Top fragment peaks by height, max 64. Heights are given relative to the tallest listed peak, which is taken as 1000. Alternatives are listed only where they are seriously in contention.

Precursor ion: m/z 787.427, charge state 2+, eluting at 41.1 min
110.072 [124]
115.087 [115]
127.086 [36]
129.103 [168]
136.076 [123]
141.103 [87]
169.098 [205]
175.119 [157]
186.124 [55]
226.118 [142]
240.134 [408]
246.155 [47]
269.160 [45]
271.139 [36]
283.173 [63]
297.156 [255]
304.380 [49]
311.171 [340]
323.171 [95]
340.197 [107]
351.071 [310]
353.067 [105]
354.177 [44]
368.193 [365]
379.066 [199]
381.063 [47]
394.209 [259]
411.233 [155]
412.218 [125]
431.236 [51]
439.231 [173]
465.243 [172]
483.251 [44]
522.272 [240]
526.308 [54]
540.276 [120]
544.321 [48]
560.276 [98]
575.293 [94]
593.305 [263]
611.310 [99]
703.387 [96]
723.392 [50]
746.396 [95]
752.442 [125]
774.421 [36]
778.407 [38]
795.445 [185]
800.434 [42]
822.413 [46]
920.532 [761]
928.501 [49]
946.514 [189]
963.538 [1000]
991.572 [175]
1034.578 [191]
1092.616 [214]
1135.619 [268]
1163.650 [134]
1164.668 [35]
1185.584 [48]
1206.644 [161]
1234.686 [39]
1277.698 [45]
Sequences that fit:
- GAPAAATAPAPTAHK(+43.01)AK - 0.80
Assignments: [(963.538, "y9"), (240.134, "internal APA"), (368.193, "b5"), (311.171, "internal APAA"), (1135.619, "y11"), (593.305, "b14++"), (297.156, "b4"), (522.272, "b7-H2O"), (169.098, "internal AP"), (1034.578, "y10"), (946.514, "y9-NH3"), (795.445, "y7"), (439.231, "b6"), (129.103, "y1-H2O"), (1206.644, "y12"), (411.233, "a6"), (226.118, "b3"), (412.218, "internal PAAAT"), (110.072, "imm H"), (540.276, "b7"), (340.197, "a5"), (611.310, "b8"), (575.293, "internal PAPTAH"), (141.103, "internal AP-CO"), (526.308, "y4"), (723.392, "y15++"), (1185.584, "b14"), (269.160, "a4"), (1277.698, "y13"), (778.407, "parent-H2O++")]

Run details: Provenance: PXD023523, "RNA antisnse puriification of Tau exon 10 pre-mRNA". Organism of origin: Homo sapiens. Sample details: strain: SH-SY5Y; material: cells; genotype: stably expressing Tau minigene; treatment: Tau minigene pre-mRNA probe pull-down; extract: RNA antisense purification after UV crosslinking. Protein digestion was performed with trypsin. Data were collected with HCD fragmentation on Q Exactive HF.